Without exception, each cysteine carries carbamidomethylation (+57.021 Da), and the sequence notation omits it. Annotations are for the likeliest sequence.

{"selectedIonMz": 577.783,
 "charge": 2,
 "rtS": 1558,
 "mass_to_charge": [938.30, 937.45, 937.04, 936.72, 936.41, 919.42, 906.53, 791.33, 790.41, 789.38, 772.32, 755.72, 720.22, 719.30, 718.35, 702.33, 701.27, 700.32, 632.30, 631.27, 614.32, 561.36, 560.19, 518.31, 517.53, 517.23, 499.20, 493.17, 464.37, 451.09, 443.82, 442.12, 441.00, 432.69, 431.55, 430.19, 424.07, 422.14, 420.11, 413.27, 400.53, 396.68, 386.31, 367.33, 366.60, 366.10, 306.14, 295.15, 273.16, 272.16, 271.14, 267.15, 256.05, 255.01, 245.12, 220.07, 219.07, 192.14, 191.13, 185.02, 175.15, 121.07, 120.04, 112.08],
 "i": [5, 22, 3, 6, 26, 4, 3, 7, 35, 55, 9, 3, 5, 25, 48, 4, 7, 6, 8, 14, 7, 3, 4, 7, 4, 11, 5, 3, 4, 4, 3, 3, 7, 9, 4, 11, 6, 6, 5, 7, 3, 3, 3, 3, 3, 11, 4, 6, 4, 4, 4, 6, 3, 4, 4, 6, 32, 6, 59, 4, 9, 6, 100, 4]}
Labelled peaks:
  120.04 F immonium
  191.13 a2
  789.38 y8
  718.35 y7
  790.41 y8 13C
  219.07 b2
  936.41 y9
  719.30 y7 13C
  631.27 y6
  430.19 y4
  366.10 b3
  517.23 y5
  175.15 y1
  772.32 y8-NH3
  614.32 y6-NH3
  701.27 y7-NH3
  413.27 y4-NH3
  700.32 y7-H2O
  499.20 y5-H2O
  919.42 y9-NH3
  245.12 y2-NH3
  702.33 y7-NH3 13C
What it could be:
- AFFASNSPASR: 99%
Formula: C51H75N15O16
Monoisotopic mass: 1153.5516 Da
Matched intensity: 70%
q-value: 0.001
Protein's organism: Chlamydomonas reinhardtii
Residues the ladder does not order: A1-F2, P8-S10

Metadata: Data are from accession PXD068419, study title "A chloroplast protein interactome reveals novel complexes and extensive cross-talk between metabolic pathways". Species sampled: Chlamydomonas reinhardtii. Affinity purification-mass spectrometry of Venus-3xFLAG-tagged chloroplast proteins in Chlamydomonas reinhardtii was used to map chloroplast protein-protein interactions. Each tagged bait line was purified twice from independently grown cultures, and co-purifying proteins were identified by LC-MS/MS. Cryo-ground cells, digitonin solubilization, anti-FLAG magnetic bead pull-down with 3xFLAG peptide elution, short SDS-PAGE, in-gel trypsin digestion; nanoLC C18 30-min gradient, Orbitrap Fusion Lumos DDA positive mode, HCD ion-trap MS2. Protease for the digest: trypsin. Instrument: Orbitrap Fusion Lumos. Low-resolution MS/MS; allow 0.5 m/z on fragment masses.